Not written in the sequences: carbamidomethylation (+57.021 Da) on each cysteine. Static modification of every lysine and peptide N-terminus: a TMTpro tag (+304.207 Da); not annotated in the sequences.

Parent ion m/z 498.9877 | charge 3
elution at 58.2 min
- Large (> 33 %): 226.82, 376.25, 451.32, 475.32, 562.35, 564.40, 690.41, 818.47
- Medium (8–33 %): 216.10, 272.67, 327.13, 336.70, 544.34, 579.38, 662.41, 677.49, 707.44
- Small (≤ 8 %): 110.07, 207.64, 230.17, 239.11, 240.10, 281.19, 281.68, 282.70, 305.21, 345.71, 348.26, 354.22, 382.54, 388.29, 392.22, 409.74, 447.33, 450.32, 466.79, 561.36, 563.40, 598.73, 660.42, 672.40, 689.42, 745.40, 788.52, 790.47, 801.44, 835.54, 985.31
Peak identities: 451.32 is y1, 564.40 is y2, 282.70 is y2^2, 677.49 is y3, 376.25 is b1, 475.32 is b2, 562.35 is b3, 690.41 is b4, 818.47 is b5, 788.52 is y4-17, 544.34 is b3-18, 672.40 is b4-18, 801.44 is b5-17, 348.26 is a1, 447.33 is a2, 662.41 is a4, 790.47 is a5, 216.10 is int(SQ), 305.21 is tag ion
Interpretation: AVSQQLIK
ID confidence: almost certain
Elemental formula: C55[13C]14H121N13[15N]4O18
Matched intensity: 75%
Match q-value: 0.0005

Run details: Proteins were digested with trypsin. The mass spectrometer used for acquisition was Orbitrap Fusion Lumos.